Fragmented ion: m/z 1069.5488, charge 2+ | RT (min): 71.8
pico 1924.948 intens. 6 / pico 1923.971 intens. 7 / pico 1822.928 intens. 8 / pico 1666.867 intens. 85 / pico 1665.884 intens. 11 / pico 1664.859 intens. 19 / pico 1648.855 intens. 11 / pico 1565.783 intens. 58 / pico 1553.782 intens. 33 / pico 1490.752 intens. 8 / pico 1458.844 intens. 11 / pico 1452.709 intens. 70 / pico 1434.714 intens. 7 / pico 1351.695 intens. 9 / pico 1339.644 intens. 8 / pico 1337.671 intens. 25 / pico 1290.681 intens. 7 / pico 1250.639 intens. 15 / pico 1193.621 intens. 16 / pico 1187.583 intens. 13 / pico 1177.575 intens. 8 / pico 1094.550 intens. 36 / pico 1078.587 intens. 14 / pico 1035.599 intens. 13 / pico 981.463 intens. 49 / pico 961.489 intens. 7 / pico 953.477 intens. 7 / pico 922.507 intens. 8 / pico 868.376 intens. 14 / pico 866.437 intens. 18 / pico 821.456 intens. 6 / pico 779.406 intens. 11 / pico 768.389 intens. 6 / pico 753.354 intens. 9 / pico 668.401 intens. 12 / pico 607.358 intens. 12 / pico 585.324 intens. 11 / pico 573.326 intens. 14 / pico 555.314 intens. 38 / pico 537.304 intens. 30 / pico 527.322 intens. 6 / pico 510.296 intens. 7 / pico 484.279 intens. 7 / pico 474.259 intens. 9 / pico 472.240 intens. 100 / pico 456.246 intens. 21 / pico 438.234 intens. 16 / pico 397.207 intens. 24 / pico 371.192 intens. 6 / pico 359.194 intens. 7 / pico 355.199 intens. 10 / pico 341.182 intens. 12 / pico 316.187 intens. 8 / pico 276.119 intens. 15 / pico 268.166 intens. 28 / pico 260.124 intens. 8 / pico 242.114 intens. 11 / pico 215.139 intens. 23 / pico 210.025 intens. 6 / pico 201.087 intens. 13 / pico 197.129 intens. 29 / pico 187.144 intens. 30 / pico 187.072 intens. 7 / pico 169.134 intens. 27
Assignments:
276.12	y3
472.24	y5
585.32	y6
821.46	y8
922.51	y9
1078.59	y11
1193.62	y12
1250.64	y13
1337.67	y14
1452.71	y15
1565.78	y16
1664.86	y17
1822.93	y19
1923.97	y20
215.14	b2
316.19	b3
474.26	b5
573.33	b6
1553.78	b16
1666.87	b17
187.07	y2-18
953.48	y20-18^2
197.13	b2-18
355.20	b4-18
456.25	b5-18
555.31	b6-18
668.40	b7-18
768.39	b16-18^2
1648.86	b17-18
187.14	a2
201.09	internal AE
242.11	internal TGT-18
260.12	internal TGT
268.17	internal PVA
359.19	internal TGTV
397.21	internal PVAE
Interpretation: TLTGTVIDSGDGVTHVIPVAEG
Est. probability: 99%
Also possible: none
Modifications: none | Error: -3.4 ppm | Share of listed intensity explained: 68% | Protein: Actin-related protein 3 (ACTR3, P61158) | Protein's organism: Homo sapiens

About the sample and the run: Sample: Homo sapiens. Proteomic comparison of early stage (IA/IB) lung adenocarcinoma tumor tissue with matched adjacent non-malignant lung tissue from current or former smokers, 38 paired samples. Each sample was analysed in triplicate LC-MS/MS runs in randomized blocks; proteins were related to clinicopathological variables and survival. Conditions of this sample: material: lung tissue; clinical group: lung adenocarcinoma tumor; method: nanoLC-MS/MS, Q Exactive Plus, data-dependent, label-free. Fragmentation = HCD.